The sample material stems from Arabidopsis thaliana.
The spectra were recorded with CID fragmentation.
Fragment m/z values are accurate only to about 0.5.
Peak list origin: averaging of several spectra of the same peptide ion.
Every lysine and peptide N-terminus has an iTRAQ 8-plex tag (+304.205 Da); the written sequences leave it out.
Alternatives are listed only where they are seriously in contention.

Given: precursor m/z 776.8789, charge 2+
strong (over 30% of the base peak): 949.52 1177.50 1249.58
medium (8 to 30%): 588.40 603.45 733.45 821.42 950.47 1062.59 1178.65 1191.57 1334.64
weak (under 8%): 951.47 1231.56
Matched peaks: 821.42 y8+; 950.47 y9+; 1191.57 y11+; 603.45 b3+; 1062.59 b8+; 1177.50 b9+; 951.47 y9+ iso1; 1178.65 b9+ iso1
Best match: GLQETDGGDSNR (0.90)
Modifications: only the fixed ones; Molecular formula: C54[13C]7H101N20[15N]O26; Share of listed intensity explained: 61%; Cleavages seen: 5 of 11; Protein's organism: Arabidopsis thaliana; Order not fixed by the main ion series: L2-Q3, T5-G8, S10-R12